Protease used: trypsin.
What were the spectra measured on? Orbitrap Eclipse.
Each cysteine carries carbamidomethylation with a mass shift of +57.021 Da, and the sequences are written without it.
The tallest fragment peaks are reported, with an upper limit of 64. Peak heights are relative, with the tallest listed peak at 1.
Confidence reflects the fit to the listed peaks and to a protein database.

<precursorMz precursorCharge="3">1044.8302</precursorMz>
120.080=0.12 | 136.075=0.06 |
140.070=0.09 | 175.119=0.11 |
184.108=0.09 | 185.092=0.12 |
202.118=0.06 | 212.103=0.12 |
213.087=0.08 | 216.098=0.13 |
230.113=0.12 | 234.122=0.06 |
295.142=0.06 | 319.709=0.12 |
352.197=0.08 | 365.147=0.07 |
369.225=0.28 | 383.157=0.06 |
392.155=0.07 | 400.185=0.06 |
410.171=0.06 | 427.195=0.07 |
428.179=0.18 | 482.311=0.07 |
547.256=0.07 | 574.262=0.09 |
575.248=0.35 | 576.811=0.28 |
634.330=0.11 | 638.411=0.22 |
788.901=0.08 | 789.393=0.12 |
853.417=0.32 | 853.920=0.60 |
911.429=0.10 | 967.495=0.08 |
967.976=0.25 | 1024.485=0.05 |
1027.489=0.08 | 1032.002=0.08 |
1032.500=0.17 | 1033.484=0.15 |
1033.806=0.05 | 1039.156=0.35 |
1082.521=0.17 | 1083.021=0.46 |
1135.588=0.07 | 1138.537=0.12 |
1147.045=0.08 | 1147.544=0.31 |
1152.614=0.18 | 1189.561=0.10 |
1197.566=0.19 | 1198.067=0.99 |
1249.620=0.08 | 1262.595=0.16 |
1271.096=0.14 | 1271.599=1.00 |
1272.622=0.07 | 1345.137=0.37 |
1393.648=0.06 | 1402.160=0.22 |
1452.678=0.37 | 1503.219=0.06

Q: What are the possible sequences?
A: {"QTTNFFTETELDEFYNGENVDRIPPR": "90%"}

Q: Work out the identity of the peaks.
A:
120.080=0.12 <immonium F> | 136.075=0.06 <immonium Y> |
140.070=0.09 <?> | 175.119=0.11 <y1> |
184.108=0.09 <?> | 185.092=0.12 <?> |
202.118=0.06 <a2> | 212.103=0.12 <b2-18> |
213.087=0.08 <b2-17> | 216.098=0.13 <?> |
230.113=0.12 <b2> | 234.122=0.06 <?> |
295.142=0.06 <?> | 319.709=0.12 <y5^2> |
352.197=0.08 <y3-17> | 365.147=0.07 <?> |
369.225=0.28 <y3> | 383.157=0.06 <?> |
392.155=0.07 <?> | 400.185=0.06 <internal-GENV> |
410.171=0.06 <?> | 427.195=0.07 <b4-18> |
428.179=0.18 <b4-17> | 482.311=0.07 <y4> |
547.256=0.07 <?> | 574.262=0.09 <b5-18> |
575.248=0.35 <b5-17> | 576.811=0.28 <y10^2> |
634.330=0.11 <?> | 638.411=0.22 <y5> |
788.901=0.08 <y13^2> | 789.393=0.12 <?> |
853.417=0.32 <y14^2> | 853.920=0.60 <y14^2 iso1> |
911.429=0.10 <?> | 967.495=0.08 <?> |
967.976=0.25 <?> | 1024.485=0.05 <?> |
1027.489=0.08 <?> | 1032.002=0.08 <y17^2> |
1032.500=0.17 <y17^2 iso1> | 1033.484=0.15 <?> |
1033.806=0.05 <?> | 1039.156=0.35 <parent-17^3> |
1082.521=0.17 <y18^2> | 1083.021=0.46 <?> |
1135.588=0.07 <y10-17> | 1138.537=0.12 <y19-17^2> |
1147.045=0.08 <y19^2> | 1147.544=0.31 <?> |
1152.614=0.18 <y10> | 1189.561=0.10 <?> |
1197.566=0.19 <y20^2> | 1198.067=0.99 <?> |
1249.620=0.08 <y11-17> | 1262.595=0.16 <y21-17^2> |
1271.096=0.14 <y21^2> | 1271.599=1.00 <?> |
1272.622=0.07 <?> | 1345.137=0.37 <?> |
1393.648=0.06 <?> | 1402.160=0.22 <?> |
1452.678=0.37 <?> | 1503.219=0.06 <?>

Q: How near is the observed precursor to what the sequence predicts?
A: Theoretical m/z = 1044.8230, thus error = +6.9 ppm.

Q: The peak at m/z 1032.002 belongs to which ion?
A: What appears at m/z 1032.002 is y17^2, namely the last 17 residues (ELDEFYNGENVDRIPPR), charge 2+.